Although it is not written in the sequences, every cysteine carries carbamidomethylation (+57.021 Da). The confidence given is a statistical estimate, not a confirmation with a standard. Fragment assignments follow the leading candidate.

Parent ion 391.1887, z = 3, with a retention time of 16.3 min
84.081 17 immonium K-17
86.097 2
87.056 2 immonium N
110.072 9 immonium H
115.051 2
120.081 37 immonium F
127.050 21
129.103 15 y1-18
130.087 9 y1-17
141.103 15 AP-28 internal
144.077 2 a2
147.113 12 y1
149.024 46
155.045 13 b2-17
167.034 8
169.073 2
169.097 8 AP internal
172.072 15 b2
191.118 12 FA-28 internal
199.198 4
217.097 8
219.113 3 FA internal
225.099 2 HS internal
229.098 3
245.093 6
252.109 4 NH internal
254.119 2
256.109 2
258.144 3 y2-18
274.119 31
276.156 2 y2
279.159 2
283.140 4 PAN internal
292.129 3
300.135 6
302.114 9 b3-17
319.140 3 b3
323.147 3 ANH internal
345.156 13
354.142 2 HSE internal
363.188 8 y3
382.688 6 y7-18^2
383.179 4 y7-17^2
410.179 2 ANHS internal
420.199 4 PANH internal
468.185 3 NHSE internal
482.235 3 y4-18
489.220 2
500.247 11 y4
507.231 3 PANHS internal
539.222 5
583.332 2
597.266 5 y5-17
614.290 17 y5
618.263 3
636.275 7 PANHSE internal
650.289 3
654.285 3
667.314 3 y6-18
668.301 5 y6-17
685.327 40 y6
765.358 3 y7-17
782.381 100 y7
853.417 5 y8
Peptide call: GNFAPANHSEK
Estimated confidence: 99%
Lower-ranked matches: none in contention
PTMs: none | Mass error: +2.1 ppm | Order taken from the database: G1-N2

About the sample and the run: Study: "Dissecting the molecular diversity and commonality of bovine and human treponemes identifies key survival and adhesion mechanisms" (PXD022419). The enzyme used for digestion was trypsin. Instrument | Q Exactive.